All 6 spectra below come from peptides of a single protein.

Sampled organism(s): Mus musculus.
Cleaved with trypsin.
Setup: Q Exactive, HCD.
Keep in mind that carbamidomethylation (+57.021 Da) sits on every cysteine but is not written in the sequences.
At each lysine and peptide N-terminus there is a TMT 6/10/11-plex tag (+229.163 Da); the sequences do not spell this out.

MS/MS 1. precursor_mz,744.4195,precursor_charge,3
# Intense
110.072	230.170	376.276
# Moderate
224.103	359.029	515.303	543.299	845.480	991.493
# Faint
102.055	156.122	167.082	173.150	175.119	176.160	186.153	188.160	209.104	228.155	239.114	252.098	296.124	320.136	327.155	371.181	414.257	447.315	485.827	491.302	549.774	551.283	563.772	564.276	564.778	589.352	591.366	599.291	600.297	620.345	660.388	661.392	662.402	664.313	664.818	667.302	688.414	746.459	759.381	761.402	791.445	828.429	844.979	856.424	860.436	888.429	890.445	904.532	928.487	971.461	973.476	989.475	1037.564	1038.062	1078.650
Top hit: PSEPSEPTVTKEDK
Certainty: 99%
Peaks accounted for:
mz,ion
230.17,intact tag
376.28,y1
543.30,b3
515.30,a3
845.48,y11++ isotope
688.41,y8++
856.42,b6
844.98,y11++
414.26,b2
928.49,b13++
491.30,y2
620.35,y3
828.43,a6
102.06,imm E
1078.65,y5

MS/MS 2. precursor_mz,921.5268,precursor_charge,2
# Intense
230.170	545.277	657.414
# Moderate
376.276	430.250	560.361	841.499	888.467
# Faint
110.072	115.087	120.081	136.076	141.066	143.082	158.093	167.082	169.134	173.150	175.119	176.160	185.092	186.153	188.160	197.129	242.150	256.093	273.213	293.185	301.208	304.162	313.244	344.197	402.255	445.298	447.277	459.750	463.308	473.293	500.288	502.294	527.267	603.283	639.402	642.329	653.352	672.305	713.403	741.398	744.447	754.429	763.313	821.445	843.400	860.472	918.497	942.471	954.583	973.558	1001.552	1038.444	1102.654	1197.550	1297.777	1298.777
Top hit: AEDPVFLPSPPSK
Certainty: 99%
Peaks accounted for:
mz,ion
545.28,b3
657.41,y4
230.17,intact tag
430.25,b2
841.50,y6
376.28,y1
888.47,b6
560.36,y3
301.21,b1
741.40,b5
120.08,imm F
273.21,a1
860.47,a6
713.40,a5
402.26,a2
1001.55,b7
744.45,y5
642.33,b4
197.13,internal PV
463.31,y2
344.20,internal PVF
527.27,b3-H2O
954.58,y7
169.13,internal PV-CO
1298.78,y10 isotope
1297.78,y10
639.40,y4-H2O
445.30,y2-H2O
167.08,internal PS-H2O
973.56,a7
185.09,internal PS

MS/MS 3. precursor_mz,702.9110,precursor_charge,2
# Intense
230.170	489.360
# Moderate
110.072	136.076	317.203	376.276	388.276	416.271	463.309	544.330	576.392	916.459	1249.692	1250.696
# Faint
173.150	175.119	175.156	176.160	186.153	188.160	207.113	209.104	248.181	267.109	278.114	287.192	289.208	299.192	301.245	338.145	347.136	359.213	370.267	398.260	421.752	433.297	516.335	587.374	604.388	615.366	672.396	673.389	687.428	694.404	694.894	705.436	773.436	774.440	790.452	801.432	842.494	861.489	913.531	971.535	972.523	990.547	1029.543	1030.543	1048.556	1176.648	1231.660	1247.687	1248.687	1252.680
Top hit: SVQAGEDLK
Certainty: 99%
Peaks accounted for:
mz,ion
230.17,intact tag
489.36,y2
317.20,b1
376.28,y1
544.33,b3
916.46,b7
416.27,b2
388.28,a2
289.21,a1
790.45,y5
861.49,y6
604.39,y3
615.37,b4
516.34,a3
801.43,b6
398.26,b2-H2O
587.37,a4
972.52,y7-NH3
1030.54,b8 isotope
1029.54,b8
773.44,a6
971.54,y7-H2O

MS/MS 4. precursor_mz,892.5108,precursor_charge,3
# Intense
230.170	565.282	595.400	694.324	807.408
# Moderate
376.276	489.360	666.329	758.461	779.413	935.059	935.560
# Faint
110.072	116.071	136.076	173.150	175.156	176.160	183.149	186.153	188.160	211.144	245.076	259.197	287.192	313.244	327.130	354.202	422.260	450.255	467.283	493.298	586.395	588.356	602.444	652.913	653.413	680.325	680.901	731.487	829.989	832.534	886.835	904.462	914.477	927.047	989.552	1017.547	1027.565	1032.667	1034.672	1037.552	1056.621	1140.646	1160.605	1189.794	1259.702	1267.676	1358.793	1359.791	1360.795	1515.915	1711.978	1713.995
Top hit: GYDEIPLE[Methyl]PNDKTEILK
Certainty: 90%
Peaks accounted for:
mz,ion
694.32,b4
565.28,b3
230.17,intact tag
595.40,y6++
807.41,b5
376.28,y1
758.46,y9++
489.36,y2
935.56,y12++ isotope
779.41,a5
666.33,a4
935.06,y12++
211.14,internal IP
287.19,b1
602.44,y3
1017.55,b7
183.15,internal IP-CO
450.26,b2
422.26,a2
832.53,y5
1160.61,b8
1515.92,y9
354.20,internal PLE[Methyl]
136.08,imm Y
731.49,y4
904.46,b6
467.28,internal IPLE[Methyl]
829.99,y10++
1189.79,y6
259.20,a1
914.48,internal PNDKTE
886.84,parent-NH3+++
653.41,y7++ isotope
588.36,internal KTE
989.55,a7
652.91,y7++
245.08,internal DE
327.13,internal PND
680.33,internal PLE[Methyl]PND
586.40,y6-H2O++

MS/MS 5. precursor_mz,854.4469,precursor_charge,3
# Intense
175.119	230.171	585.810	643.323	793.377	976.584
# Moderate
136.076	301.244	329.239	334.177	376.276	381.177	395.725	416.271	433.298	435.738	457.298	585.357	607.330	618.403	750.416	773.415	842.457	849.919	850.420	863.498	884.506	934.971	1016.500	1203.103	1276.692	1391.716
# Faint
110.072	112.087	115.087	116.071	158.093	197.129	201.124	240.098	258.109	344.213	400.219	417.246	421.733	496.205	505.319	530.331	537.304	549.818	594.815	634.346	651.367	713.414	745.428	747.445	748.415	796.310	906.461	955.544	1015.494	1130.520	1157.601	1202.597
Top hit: VSW[Dioxidation]RPPADDGGADILGYILER
Certainty: 90%
Peaks accounted for:
mz,ion
793.38,b13++
585.81,b8++
230.17,intact tag
175.12,y1
643.32,b9++
976.58,y8
1276.69,y12
136.08,imm Y
773.42,b4-NH3
435.74,b5-NH3++
934.97,b16++
329.24,b1
301.24,a1
750.42,y6
850.42,b14++ isotope
381.18,internal PPAD
395.73,b4++
1391.72,y13
863.50,y7
849.92,b14++
334.18,internal LGY
1016.50,b17++
416.27,b2
112.09,imm R-NH3
400.22,y3-NH3
496.21,internal PPADD
906.46,b15++
417.25,y3
537.30,y9-H2O++
158.09,y1-NH3
634.35,b3
530.33,y4

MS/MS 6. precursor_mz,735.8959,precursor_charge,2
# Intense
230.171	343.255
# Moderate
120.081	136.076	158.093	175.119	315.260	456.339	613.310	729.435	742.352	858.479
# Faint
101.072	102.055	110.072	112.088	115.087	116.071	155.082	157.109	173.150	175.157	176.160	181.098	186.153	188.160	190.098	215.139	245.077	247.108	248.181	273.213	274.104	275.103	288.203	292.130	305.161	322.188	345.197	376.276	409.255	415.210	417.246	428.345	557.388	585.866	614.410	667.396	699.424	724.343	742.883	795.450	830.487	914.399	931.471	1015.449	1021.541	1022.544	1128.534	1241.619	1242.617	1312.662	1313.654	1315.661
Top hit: LITGN[Deamidated]EYQFR
Certainty: 99%
Peaks accounted for:
mz,ion
230.17,intact tag
343.26,b1
175.12,y1
315.26,a1
742.35,y5
136.08,imm Y
729.44,b5
858.48,b6
456.34,b2
158.09,y1-NH3
120.08,imm F
613.31,y4
1128.53,y9
1015.45,y8
305.16,y2-NH3
557.39,b3
112.09,imm R-NH3
101.07,imm Q
428.35,a2
322.19,y2
830.49,a6
914.40,y7
1022.54,b7 isotope
1021.54,b7
292.13,internal YQ
724.34,y5-H2O
102.06,imm E
245.08,internal N[Deamidated]E
274.10,internal TGN[Deamidated]
614.41,b4
157.11,y1-H2O
215.14,internal IT

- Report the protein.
  Titin (Ttn, A2ASS6).